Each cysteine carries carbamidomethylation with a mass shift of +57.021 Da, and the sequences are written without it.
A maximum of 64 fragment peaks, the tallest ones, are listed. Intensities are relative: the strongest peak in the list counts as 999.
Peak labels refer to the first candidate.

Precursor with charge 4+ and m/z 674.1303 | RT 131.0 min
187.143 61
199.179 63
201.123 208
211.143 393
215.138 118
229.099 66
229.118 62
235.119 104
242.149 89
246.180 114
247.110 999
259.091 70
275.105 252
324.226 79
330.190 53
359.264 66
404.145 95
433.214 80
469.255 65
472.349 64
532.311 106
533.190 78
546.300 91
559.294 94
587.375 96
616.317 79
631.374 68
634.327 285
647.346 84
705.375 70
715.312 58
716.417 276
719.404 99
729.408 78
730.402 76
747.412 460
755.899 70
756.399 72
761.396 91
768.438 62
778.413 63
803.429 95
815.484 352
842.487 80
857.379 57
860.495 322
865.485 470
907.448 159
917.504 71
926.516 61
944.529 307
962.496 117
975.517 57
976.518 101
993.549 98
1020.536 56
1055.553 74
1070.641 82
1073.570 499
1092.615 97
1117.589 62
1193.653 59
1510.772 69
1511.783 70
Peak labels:
ion	m/z
y2 +VK	246.180
y6	532.311
y7 +V	631.374
y8 +H	768.438
y9 +P	865.485
y10 +Q	993.549
y11 +V	1092.615
y12 +T	1193.653
y14++ +DT	705.375
y15 +T	1510.772
y15++	755.899
y18++ +PLI	917.504
b2 +HP	235.119
b6	634.327
b7 +L	747.412
b8 +L	860.495
b10 +PL	1070.641
y10-NH3	976.518
y16-H2O++	803.429
b3-H2O	330.190
b6-H2O	616.317
b7-H2O	729.408
b8-H2O	842.487
internal-LLP	324.226
y15++ isotope	756.399
y15 isotope	1511.783
Potential peptides:
  HPLTGQLLPLITDTTVQPHVGTGAVK - confident
Modifications: none
Elemental formula: C121H201N33O36
Mass error: +0.3 ppm
Matched intensity: 37%
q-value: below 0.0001
Species: Mus musculus
Observed mass: 2692.492 Da
Stretches of unproven order: H1-P2, L3-Q6, P9-L10, D13-T14, G21-A24, V25-K26

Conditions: The sample was taken from Mus musculus. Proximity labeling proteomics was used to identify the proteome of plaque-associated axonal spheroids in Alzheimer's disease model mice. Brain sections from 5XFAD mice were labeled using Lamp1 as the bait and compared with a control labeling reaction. Conditions of this sample: treatment: proximity labeling with Lamp1 bait. Digestion enzyme: trypsin. Fragment spectra were generated by HCD and measured on Q Exactive.